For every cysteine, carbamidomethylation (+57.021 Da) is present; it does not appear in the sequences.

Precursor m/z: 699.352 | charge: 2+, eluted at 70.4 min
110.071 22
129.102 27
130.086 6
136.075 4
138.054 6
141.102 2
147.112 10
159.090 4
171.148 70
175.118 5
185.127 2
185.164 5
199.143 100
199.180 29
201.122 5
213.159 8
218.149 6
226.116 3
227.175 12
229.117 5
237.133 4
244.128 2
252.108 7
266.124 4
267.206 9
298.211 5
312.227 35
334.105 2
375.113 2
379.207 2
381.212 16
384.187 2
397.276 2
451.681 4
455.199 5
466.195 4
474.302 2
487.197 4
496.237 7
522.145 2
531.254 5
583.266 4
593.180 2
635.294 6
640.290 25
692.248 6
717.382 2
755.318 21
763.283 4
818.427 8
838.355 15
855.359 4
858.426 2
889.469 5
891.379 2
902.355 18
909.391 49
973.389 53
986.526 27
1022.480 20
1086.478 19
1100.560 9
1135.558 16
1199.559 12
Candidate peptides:
#1 VVLIAM[+15.9949]DGSDYAK - 0.99
Modifications: oxidation on M6; Formula: C61H100N14O21S; Intensity explained: 78%; Backbone bonds with an ion: 11 of 12; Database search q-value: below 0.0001; Stretches of unproven order: none
Labelled peaks: 147.112: y1 | 218.149: y2 | 381.212: y3 | 496.237: y4 | 583.266: y5 | 640.290: y6 | 755.318: y7 | 902.355: y8 | 451.681: y8²⁺ | 973.389: y9 | 487.197: y9²⁺ | 1086.478: y10 | 1199.559: y11 | 199.143: b2 | 312.227: b3 | 129.102: y1-H2O | 130.086: y1-NH3 | 201.122: y2-NH3 | 838.355: y8-CH4SO | 909.391: y9-CH4SO | 455.199: y9-CH4SO²⁺ | 1022.480: y10-CH4SO | 1135.558: y11-CH4SO | 171.148: a2 | 185.127: internal-IA | 185.164: internal-VL-CO | 199.180: internal-LI-CO | 213.159: internal-VL | 227.175: internal-LI | 298.211: internal-LIA | 334.105: internal-AM[+15.9949]D | 375.113: internal-DGSD | 136.075: imm Y
Probably mixed in: TDKWIDVHNPATNEVVTR [z=3] - 175.118: y1 | 474.302: y4 | 531.254: b4 | 717.382: y6 | 889.469: y8 | 986.526: y9 | 1100.560: y10

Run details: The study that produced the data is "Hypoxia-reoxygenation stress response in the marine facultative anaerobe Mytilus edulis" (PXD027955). organism=Mytilus edulis. Protease used: trypsin. Instrument of acquisition: Q Exactive.